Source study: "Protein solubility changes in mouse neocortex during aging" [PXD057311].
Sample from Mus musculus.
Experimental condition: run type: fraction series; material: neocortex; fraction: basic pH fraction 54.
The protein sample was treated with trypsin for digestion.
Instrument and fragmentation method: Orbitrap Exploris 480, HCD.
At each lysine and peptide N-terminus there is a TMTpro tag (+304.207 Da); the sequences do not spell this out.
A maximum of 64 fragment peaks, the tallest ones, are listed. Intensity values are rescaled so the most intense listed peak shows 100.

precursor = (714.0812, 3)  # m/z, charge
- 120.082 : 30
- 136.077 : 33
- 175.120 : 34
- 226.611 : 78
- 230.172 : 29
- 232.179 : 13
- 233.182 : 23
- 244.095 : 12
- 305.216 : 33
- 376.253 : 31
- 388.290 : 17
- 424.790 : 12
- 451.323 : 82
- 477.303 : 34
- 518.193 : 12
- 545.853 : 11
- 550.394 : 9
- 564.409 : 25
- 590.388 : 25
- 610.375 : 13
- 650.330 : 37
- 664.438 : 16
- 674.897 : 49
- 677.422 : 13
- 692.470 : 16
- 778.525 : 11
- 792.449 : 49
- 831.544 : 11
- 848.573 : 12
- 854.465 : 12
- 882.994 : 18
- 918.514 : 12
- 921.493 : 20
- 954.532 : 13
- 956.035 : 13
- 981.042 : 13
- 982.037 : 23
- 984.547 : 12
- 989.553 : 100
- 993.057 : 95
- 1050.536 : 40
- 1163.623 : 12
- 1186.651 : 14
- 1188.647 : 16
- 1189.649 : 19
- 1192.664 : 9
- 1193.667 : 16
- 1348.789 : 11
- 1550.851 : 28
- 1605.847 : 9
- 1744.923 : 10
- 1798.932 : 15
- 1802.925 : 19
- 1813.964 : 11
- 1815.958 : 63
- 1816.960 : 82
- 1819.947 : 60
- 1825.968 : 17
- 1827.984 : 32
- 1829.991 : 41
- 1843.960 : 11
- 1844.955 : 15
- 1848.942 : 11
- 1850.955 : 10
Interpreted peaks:
- 451.323: y1
- 674.897: y8 2+
- 792.449: b5
- 1050.536: b7
- 477.303: b2
- 305.216: intact tag
- 376.253: b1
- 1550.851: y10
- 564.409: y2
- 590.388: b3
- 921.493: b6
- 882.994: y12 2+
- 692.470: y3
- 677.422: b4
- 610.375: y7 2+
- 848.573: y4
- 424.790: y4 2+
- 1163.623: b8
- 831.544: y4-NH3
- 545.853: y6 2+
- 1348.789: y8
Putative IDs:
1) ATISDEEIERQLK (99%)
PTMs: only the fixed ones; Elemental formula: C80[13C]14H160N20[15N]4O31; Calculated monoisotopic mass: 2139.2032 Da; Error: +8.6 ppm; Backbone bonds with an ion: 12 of 12; Protein: Charged multivesicular body protein 2b (Chmp2b, Q8BJF9); Species: Mus musculus; Order not shown by the fragments: none